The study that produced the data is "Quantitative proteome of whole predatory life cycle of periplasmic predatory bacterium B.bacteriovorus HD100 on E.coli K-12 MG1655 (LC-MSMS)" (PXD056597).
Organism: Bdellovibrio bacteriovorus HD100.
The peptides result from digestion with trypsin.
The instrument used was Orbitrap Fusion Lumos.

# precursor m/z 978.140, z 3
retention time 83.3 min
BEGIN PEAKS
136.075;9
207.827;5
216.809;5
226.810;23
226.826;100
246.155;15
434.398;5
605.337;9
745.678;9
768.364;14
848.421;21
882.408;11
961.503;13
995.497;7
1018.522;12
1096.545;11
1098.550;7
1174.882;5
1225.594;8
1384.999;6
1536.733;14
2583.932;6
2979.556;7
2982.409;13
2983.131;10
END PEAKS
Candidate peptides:
1. (tmtpro)-WNNEIGYNTPDVETINPYFDAR 0.99
PTMs: a TMTpro tag on the N-terminus; Monoisotopic mass: 2931.4000 Da; Backbone bonds with an ion: 11 of 21; Source protein: Uncharacterized protein (Bd3252, Q6MIB3); Position in protein: 165-186; Precursor neutral mass: 2931.398 Da; Order not fixed by the main ion series: W1-N2, N3-E4, Y7-T9, P10-V12, P17-D20, A21-R22
Peak labels: Imm-Y (136.075), y2 (246.155), b2 (605.337), y6 (768.364), b4 (848.421), y7 (882.408), b5 (961.503), y8 (995.497), b6 (1018.522), y9 (1096.545), y10 (1225.594), y13 (1536.733)